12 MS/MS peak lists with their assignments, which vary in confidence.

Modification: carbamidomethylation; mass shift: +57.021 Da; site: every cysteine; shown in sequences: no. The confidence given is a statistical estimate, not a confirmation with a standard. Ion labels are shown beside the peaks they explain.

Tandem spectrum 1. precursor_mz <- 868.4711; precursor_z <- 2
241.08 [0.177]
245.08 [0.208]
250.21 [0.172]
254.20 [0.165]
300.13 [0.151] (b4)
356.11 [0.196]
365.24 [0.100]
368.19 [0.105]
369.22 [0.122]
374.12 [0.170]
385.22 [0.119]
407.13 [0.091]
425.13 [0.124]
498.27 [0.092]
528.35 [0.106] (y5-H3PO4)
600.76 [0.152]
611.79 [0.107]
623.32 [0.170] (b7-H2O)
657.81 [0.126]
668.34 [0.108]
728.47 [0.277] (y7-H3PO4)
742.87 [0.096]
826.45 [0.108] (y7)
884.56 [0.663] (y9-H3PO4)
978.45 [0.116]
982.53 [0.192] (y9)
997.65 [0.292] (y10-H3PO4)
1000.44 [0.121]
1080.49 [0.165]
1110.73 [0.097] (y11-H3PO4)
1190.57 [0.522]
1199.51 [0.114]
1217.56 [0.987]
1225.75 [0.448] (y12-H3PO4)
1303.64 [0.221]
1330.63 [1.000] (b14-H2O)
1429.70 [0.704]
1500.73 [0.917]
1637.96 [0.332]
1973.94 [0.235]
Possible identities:
  GGGQLDLLGVSLAS(ph)LKK	0.70
  GGGQLDLLGVS(ph)LASLKK	0.20
The fragments leave the site open.
Observed mass: 1734.928 Da

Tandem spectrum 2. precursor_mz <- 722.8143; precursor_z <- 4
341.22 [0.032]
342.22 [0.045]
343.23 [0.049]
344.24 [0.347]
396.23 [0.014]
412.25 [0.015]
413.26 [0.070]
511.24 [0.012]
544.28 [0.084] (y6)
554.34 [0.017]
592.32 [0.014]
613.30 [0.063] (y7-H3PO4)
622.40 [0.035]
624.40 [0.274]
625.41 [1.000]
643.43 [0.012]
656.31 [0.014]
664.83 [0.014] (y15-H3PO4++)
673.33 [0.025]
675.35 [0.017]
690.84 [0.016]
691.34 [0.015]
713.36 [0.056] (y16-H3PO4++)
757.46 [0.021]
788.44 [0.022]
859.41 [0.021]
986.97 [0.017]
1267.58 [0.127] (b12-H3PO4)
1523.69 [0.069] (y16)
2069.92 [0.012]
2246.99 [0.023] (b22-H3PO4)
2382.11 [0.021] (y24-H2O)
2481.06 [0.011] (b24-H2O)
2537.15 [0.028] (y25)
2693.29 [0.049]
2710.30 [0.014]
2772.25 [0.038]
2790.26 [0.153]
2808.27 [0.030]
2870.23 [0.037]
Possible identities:
  S(ph)PSHSSSNRPFTPPTSTGGSKS(ph)PGSAGR	0.40
  none of these	0.60
Observed mass: 2887.228 Da

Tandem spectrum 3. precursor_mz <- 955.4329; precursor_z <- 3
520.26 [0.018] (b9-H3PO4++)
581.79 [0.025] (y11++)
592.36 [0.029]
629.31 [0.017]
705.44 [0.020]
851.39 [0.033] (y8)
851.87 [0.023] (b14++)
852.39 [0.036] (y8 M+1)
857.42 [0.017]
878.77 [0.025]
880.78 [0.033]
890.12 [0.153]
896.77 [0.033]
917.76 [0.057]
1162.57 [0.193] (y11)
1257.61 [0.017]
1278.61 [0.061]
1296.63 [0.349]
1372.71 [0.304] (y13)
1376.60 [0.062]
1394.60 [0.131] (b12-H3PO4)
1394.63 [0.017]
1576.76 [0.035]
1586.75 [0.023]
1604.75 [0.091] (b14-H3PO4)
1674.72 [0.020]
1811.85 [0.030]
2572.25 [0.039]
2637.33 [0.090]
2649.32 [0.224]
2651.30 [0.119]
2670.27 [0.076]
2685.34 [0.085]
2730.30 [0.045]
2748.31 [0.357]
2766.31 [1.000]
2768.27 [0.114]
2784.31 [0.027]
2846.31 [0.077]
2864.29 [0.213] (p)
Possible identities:
  LREQGTES(ph)RSST(ph)PLPTISSSAENTR	0.20
  LREQGT(ph)ESRSST(ph)PLPTISSSAENTR	0.15
  LREQGTESRS(ph)ST(ph)PLPTISSSAENTR	0.05
  none of these	0.60
The fragments leave the site open.
Observed mass: 2863.277 Da

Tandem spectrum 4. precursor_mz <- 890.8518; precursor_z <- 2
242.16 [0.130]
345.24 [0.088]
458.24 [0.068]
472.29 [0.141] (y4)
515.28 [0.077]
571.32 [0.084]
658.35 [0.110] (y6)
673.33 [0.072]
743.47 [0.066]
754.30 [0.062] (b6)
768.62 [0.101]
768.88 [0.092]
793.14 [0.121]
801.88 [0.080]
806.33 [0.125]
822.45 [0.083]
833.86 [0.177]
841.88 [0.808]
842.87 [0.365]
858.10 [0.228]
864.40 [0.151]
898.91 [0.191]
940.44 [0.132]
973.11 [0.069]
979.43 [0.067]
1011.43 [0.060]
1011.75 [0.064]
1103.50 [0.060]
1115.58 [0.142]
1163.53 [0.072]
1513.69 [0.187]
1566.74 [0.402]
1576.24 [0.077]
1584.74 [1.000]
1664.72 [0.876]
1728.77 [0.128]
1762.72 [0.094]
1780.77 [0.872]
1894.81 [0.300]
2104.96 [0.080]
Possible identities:
  RGS(ph)LEMSS(ph)DGEPLSR	0.30
  RGS(ph)LEMS(ph)SDGEPLSR	0.15
  RGSLEMS(ph)S(ph)DGEPLSR	0.15
  none of these	0.40
The fragments leave the site open.
Observed mass: 1779.689 Da

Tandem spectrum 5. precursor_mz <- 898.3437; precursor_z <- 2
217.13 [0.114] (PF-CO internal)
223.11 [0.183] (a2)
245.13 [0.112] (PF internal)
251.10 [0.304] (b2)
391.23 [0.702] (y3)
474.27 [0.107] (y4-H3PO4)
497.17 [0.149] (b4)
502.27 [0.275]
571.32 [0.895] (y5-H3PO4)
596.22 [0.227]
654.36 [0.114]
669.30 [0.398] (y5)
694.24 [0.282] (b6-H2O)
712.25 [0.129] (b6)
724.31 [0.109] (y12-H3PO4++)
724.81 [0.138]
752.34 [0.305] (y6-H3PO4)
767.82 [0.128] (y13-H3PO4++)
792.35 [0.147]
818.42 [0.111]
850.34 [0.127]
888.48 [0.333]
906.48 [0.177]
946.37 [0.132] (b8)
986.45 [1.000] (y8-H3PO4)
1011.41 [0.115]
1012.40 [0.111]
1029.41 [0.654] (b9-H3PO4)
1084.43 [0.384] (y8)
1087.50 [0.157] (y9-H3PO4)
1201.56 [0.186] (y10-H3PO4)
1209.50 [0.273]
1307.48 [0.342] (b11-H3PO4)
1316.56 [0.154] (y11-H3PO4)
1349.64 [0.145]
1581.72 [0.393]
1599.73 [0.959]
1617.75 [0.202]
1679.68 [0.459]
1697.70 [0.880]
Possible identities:
  YSMDNTPHT(ph)PT(ph)PFK	0.99
Theoretical neutral mass: 1794.6726 Da | Precursor mass error: +0.2 ppm | Share of listed intensity explained: 57% | Observed mass: 1794.673 Da

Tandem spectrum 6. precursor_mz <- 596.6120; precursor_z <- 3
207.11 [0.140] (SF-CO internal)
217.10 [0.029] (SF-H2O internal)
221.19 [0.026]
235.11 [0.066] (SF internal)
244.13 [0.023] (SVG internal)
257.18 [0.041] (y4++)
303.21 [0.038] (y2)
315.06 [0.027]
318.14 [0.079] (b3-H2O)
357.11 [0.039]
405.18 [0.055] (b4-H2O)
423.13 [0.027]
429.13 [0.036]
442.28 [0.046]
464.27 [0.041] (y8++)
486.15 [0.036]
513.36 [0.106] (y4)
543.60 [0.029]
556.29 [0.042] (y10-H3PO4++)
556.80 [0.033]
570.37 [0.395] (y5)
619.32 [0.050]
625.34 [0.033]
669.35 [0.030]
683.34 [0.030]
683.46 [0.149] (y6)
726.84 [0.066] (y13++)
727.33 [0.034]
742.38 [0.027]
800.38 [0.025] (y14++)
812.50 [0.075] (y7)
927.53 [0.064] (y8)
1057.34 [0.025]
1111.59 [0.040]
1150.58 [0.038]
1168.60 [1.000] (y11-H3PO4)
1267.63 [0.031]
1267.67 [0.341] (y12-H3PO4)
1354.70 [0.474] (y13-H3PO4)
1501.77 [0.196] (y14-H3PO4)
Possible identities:
  TSFSVGS(ph)DDELGPIRK	0.99
Theoretical neutral mass: 1786.8139 Da | Precursor mass error: +0.2 ppm | Share of listed intensity explained: 84% | Observed mass: 1786.814 Da

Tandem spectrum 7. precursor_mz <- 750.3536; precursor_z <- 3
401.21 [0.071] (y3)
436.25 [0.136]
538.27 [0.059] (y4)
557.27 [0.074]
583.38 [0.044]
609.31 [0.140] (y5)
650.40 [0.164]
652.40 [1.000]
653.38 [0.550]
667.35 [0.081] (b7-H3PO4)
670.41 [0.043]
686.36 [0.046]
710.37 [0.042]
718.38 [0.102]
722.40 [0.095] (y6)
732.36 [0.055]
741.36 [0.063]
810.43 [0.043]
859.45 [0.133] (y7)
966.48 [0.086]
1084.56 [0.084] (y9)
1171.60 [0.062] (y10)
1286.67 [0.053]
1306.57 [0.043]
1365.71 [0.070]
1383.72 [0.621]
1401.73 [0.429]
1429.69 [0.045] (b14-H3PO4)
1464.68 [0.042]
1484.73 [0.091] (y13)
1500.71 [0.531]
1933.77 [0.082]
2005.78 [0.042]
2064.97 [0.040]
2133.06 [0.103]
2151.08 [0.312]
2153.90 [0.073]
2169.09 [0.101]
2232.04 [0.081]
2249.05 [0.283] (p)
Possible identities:
  S(ph)PSGLRSPSESPQHIAHPER	0.60
  SPSGLRS(ph)PSESPQHIAHPER	0.20
  SPS(ph)GLRSPSESPQHIAHPER	0.10
The fragments leave the site open.
Observed mass: 2248.039 Da

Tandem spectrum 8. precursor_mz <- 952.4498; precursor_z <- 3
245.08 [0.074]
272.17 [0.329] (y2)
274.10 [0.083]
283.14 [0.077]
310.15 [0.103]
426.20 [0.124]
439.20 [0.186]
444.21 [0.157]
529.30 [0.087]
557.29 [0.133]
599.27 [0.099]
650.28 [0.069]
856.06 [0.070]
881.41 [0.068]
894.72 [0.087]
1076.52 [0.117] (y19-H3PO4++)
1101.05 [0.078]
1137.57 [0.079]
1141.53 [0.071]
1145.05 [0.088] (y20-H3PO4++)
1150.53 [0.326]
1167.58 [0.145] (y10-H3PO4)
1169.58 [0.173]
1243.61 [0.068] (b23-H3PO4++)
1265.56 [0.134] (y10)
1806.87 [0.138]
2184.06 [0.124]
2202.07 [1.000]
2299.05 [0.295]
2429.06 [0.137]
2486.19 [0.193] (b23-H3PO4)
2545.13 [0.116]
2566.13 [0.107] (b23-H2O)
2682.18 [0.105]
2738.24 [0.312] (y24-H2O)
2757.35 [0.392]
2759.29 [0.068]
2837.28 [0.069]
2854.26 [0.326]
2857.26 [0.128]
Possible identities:
  VINAAHSFYNGTTTLPISDEDRT(ph)PR	0.50
  VINAAHSFYNGTTTLPIS(ph)DEDRTPR	0.10
  none of these	0.40
The fragments leave the site open.
Observed mass: 2854.328 Da

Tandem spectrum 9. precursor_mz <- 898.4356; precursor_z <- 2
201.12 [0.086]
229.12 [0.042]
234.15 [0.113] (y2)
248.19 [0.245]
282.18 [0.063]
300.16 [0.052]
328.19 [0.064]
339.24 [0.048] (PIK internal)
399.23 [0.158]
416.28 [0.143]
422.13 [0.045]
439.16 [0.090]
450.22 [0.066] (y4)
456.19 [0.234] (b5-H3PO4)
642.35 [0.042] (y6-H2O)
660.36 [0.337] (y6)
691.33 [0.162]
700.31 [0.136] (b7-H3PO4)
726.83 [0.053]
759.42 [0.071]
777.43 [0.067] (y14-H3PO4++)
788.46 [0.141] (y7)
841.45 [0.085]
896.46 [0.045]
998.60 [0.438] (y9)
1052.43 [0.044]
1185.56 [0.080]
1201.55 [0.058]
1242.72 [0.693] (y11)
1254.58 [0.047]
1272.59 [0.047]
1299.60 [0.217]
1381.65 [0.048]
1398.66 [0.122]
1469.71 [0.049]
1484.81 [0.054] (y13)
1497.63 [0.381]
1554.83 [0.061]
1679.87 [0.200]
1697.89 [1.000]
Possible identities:
  SGS(ph)NQPFPIKPLSESK	0.55
  S(ph)GSNQPFPIKPLSESK	0.40
The fragments leave the site open.
Observed mass: 1794.857 Da

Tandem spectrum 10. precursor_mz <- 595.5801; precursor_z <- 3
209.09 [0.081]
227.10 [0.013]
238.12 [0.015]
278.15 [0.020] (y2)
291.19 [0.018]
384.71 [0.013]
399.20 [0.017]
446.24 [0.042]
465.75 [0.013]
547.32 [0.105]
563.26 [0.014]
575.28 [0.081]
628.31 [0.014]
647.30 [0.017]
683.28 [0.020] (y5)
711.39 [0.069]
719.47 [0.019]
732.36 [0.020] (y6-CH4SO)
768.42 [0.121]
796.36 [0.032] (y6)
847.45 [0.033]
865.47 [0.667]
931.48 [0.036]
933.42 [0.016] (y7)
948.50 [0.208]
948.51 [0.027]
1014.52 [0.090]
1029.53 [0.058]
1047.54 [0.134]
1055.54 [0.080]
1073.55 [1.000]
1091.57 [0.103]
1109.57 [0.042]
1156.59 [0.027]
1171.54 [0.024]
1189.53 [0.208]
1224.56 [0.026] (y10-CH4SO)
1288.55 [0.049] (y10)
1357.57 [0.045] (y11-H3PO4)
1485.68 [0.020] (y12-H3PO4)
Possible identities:
  NSKS(ph)PEEHLEEM(ox)MK	0.75
  NSKS(ph)PEEHLEEMM(ox)K	0.05
  NS(ph)KSPEEHLEEM(ox)MK	0.05
The fragments leave the site open.
Observed mass: 1783.718 Da

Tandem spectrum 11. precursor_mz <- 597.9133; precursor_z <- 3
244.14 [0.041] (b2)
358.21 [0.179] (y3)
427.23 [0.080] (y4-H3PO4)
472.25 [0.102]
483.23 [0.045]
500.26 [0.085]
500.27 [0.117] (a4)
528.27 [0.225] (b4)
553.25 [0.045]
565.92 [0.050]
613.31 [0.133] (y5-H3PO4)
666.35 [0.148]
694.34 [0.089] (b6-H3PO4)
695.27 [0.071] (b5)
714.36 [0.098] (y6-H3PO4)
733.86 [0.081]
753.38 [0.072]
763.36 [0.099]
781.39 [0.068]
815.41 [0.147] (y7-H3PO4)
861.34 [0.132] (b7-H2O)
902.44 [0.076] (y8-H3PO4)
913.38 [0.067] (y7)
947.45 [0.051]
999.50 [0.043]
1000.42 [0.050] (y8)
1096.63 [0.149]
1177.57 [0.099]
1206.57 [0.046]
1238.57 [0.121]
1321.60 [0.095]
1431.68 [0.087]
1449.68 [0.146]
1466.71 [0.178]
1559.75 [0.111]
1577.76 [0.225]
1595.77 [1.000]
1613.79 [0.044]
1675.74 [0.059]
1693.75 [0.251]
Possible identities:
  SRFHS(ph)PSTTWS(ph)PNK	0.98
Theoretical neutral mass: 1790.7179 Da | Precursor mass error: +0.1 ppm | Share of listed intensity explained: 30% | Observed mass: 1790.718 Da

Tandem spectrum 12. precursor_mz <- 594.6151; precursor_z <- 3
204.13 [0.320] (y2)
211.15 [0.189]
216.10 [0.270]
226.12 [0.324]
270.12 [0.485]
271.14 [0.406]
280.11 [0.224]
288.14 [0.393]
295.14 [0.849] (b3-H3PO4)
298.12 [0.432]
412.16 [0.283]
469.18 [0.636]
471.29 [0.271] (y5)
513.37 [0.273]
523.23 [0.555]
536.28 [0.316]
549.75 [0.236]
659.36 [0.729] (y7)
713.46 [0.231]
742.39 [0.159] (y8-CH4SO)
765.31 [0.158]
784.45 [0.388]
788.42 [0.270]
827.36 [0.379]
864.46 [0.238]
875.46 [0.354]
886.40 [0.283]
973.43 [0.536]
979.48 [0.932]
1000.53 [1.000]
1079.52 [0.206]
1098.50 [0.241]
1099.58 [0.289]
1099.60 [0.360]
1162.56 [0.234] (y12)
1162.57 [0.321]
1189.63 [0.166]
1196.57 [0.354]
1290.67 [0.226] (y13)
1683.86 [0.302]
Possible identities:
  S(ph)PQVKPASTM(ox)GMGPLGK	0.85
  none of these	0.15
Theoretical neutral mass: 1780.8253 Da | Precursor mass error: -1.0 ppm | Share of listed intensity explained: 19% | Observed mass: 1780.823 Da

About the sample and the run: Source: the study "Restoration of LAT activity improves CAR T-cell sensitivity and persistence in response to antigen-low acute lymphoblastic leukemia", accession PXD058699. Sample origin: Homo sapiens. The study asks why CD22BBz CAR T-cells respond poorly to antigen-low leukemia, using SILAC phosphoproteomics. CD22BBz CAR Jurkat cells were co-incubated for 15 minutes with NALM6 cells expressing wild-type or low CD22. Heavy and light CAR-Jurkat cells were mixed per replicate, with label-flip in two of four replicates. Cleavage enzyme: trypsin. Spectra from Q Exactive HF-X. Fragment peaks have been charge-reduced to 1+ wherever their charge could be determined.